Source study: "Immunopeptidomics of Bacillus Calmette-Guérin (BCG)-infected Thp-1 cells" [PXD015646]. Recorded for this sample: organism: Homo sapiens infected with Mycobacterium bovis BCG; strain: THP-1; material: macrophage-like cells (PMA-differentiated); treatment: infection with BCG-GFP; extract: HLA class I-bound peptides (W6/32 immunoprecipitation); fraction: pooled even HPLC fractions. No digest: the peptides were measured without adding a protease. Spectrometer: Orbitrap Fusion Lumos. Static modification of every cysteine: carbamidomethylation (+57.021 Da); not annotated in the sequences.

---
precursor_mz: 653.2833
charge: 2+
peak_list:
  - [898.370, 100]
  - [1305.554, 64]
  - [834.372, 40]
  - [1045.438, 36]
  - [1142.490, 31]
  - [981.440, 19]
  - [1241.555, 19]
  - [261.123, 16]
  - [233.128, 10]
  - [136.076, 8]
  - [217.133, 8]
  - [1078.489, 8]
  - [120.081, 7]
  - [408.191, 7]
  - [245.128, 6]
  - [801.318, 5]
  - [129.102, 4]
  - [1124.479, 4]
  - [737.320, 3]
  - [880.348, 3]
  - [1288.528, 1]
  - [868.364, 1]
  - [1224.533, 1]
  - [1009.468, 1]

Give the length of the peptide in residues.
Number of residues: 10.

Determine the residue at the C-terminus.
Tyrosine, symbol Y.

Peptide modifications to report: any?
Yes, specifically oxidation on M5.

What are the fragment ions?
801.32 [y6], 898.37 [y7 +P], 1045.44 [y8 +F], 1142.49 [y9 +P], 261.12 [b2 +YP], 408.19 [b3 +F], 1124.48 [b9], 737.32 [y6-CH4SO], 834.37 [y7-CH4SO], 981.44 [y8-CH4SO], 1078.49 [y9-CH4SO], 233.13 [a2], 1305.55 [p], 217.13 [int PF-CO], 245.13 [int PF], 120.08 [immonium F], 136.08 [immonium Y]

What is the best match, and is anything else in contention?
1) YPFPM[Oxidation]SNRDY [near certain]

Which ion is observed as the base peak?
The peak at m/z 898.370 is the ion y7, which here means the last 7 residues (PMSNRDY), charge 1+.